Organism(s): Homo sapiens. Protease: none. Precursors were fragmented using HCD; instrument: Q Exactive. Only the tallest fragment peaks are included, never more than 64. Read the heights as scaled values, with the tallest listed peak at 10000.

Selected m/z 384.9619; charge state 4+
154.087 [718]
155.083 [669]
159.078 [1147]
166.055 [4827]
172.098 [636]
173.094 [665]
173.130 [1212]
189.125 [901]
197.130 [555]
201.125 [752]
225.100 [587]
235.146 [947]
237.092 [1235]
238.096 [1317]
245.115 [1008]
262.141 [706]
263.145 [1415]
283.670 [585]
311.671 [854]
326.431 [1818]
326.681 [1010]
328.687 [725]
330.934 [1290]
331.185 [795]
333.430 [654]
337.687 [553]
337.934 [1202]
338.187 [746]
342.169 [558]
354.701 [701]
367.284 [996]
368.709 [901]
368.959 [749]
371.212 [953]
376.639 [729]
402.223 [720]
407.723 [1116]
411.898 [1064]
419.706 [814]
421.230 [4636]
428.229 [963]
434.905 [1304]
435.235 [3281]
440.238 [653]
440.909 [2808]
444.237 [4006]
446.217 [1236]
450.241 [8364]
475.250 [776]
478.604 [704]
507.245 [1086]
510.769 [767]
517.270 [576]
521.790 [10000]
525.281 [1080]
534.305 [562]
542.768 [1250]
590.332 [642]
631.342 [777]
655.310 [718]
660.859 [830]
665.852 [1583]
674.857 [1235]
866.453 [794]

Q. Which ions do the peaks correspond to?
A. 189.125 (y2), 225.100 (b2), 328.687 (b5++), 402.223 (b10+++), 407.723 (b7++), 421.230 (b11+++), 450.241 (b12+++), 534.305 (b9++), 631.342 (b11++), 665.852 (b12-H2O++), 674.857 (b12++)

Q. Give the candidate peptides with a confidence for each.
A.
1. SHRKFSAPRHGSLG, probability 0.99

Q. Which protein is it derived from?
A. Large ribosomal subunit protein uL3 (RPL3, P39023), residues 2 to 15.